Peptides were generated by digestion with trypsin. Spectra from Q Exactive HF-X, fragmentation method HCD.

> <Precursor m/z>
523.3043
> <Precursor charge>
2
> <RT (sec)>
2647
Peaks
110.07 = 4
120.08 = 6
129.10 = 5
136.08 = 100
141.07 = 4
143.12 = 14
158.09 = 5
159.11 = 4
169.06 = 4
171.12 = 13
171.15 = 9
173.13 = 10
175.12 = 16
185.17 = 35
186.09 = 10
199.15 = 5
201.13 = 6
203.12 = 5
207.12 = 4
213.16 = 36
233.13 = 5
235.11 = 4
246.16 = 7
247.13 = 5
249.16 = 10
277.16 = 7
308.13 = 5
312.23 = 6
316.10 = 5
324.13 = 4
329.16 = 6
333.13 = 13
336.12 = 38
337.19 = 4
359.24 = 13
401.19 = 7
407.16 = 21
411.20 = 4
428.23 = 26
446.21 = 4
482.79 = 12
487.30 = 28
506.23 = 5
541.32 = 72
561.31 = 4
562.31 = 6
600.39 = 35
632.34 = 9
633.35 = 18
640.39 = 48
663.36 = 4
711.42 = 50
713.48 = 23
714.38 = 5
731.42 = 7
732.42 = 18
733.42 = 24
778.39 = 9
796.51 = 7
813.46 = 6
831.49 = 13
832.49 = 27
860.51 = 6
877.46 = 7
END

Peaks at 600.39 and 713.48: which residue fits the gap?
The peaks are 113.09 apart, matching leucine or isoleucine (L/I) with residue mass 113.08.

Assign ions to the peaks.
600.39 (y_5) | 487.30 (y_4) | 713.48 (y_6) | 175.12 (y_1) | 333.13 (b_3) | 359.24 (y_3) | 186.09 (b_2) | 246.16 (y_2) | 796.51 (y_7-CH4SO) | 860.51 (y_7) | 316.10 (b_3-NH3) | 158.09 (a_2) | 169.06 (b_2-NH3) | 446.21 (b_4)

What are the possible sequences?
ANM(+15.99)LIQLAR [0.99]

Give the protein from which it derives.
DEAD/DEAH box helicase (KII88_08825, A0AB35G1P2, Leuconostoc gelidum), residues 220 to 228 (other genes whose proteins hold it: 2).

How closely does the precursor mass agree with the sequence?
Using the theoretical m/z of 523.2948, one obtains an error of +18.2 ppm.

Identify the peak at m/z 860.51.
The m/z 860.51 peak is y_7, meaning the last 7 residues (MLIQLAR), charge 1+.